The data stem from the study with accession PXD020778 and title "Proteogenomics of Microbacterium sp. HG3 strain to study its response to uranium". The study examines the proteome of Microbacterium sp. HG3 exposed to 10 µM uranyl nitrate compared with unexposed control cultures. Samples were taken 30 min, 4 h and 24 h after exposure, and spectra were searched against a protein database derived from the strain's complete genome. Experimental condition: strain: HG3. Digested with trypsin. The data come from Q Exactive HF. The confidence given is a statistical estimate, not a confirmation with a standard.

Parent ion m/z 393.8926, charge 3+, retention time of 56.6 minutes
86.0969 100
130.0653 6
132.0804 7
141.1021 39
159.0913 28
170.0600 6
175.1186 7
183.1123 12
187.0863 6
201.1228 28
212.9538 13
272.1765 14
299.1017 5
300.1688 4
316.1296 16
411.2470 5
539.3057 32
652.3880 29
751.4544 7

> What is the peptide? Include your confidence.
LWEVLGAHVR (0.99)

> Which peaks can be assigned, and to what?
y1: 175.1186
y3: 411.2470
y5: 539.3057
y6: 652.3880
y7: 751.4544
b2: 300.1688
a2: 272.1765
int WE: 316.1296
Imm-L/I: 86.0969
Imm-W: 159.0913

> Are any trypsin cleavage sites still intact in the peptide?
No site was missed.

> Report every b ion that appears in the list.
b2.

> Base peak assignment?
What appears at m/z 86.0969 is Imm-L/I, namely the immonium ion of leucine or isoleucine.